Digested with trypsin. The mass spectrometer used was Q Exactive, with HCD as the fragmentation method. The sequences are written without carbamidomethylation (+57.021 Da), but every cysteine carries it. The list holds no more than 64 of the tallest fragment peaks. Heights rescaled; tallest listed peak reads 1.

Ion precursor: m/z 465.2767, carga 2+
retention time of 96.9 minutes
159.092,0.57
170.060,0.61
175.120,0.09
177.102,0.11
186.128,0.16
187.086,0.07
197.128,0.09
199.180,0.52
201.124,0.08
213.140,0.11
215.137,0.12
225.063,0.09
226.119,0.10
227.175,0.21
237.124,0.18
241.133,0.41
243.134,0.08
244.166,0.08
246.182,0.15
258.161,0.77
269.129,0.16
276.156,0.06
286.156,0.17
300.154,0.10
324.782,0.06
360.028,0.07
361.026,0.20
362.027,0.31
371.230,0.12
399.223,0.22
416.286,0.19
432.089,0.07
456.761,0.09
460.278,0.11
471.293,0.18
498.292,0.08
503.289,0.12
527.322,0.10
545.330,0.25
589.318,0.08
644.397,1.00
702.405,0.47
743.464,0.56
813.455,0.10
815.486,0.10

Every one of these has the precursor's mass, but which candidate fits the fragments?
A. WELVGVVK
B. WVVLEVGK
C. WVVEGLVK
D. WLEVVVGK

C fits best.

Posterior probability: 0.99
Annotation: 159.092 immonium W | 246.182 y2 | 258.161 a2 | 286.156 b2 | 300.154 internal EGL | 399.223 internal VEGL | 416.286 y4 | 456.761 precursor-NH3++ | 527.322 y5-H2O | 545.330 y5 | 644.397 y6 | 743.464 y7